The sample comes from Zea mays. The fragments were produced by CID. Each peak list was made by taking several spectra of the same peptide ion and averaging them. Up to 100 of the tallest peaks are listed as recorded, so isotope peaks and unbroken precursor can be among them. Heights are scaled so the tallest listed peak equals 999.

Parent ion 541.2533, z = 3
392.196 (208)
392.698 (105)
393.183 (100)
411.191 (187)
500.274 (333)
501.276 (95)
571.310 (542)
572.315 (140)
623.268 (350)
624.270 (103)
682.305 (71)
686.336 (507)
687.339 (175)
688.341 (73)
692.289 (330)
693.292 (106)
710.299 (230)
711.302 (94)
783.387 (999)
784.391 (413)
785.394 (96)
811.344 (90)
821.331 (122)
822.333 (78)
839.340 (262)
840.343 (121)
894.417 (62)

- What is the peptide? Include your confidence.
  HVSSPDSEPDAPEVR (secure, 99%)

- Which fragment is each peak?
  y7 (783.387), y5 (571.310), y6 (686.336), y7 isotope (784.391), b6 (623.268), y4 (500.274), b7-H2O (692.289), b8 (839.340), b7 (710.299), y7++ (392.196), b4 (411.191), y6 isotope (687.339), y5 isotope (572.315), b8-H2O (821.331), b8 isotope (840.343), b7-H2O isotope (693.292), y7++ isotope (392.698), b6 isotope (624.270), b4-H2O (393.183), y7 2nd isotope (785.394), y4 isotope (501.276), b7 isotope (711.302), a8 (811.344), b8-H2O isotope (822.333), y6 2nd isotope (688.341), a7 (682.305), y8-H2O (894.417)

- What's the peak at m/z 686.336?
  The annotation at m/z 686.336 is y6, which stands for the last 6 residues (DAPEVR), charge 1+.

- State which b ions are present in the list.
  b4, b6, b7 and b8.